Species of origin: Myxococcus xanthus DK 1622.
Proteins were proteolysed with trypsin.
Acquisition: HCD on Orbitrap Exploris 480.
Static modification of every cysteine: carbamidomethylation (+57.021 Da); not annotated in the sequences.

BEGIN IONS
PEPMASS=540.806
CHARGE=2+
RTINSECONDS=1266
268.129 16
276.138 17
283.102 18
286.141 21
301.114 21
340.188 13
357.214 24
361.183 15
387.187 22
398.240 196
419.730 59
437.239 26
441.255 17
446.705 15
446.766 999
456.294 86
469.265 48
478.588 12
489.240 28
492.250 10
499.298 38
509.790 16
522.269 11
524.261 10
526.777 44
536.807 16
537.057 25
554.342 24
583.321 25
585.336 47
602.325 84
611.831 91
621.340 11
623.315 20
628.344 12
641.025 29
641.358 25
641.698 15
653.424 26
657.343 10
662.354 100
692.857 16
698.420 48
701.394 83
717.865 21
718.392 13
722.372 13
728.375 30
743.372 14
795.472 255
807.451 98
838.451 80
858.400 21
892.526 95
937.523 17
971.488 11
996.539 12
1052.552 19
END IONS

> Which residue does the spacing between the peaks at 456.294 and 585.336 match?
The observed gap, 129.042, agrees with the residue mass of glutamate (E), 129.043.

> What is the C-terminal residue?
Arginine, i.e. R.

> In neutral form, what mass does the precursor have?
1079.597 Da, where the mass equals 2 times (m/z − 1.00728).

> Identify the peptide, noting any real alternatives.
TSPPLEPLAR
Match confidence: firm, 99%
Could also be: none close

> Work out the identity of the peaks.
ion	m/z
b3-H2O+	268.129
b3+	286.141
int. PLE	340.188
y7++	398.240
int. PPLE	437.239
y8++	446.766
y4+	456.294
y5+	585.336
y6+	698.420
b7+	722.372
y7+	795.472
y8+	892.526

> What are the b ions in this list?
b3 and b7.

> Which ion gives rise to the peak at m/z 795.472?
m/z 795.472 = y7+; the last 7 residues (PLEPLAR), charge 1+.

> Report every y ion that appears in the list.
y4, y5, y6, y7 and y8.

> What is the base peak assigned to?
For m/z 446.766, the assignment is y8++: the last 8 residues (PPLEPLAR), charge 2+.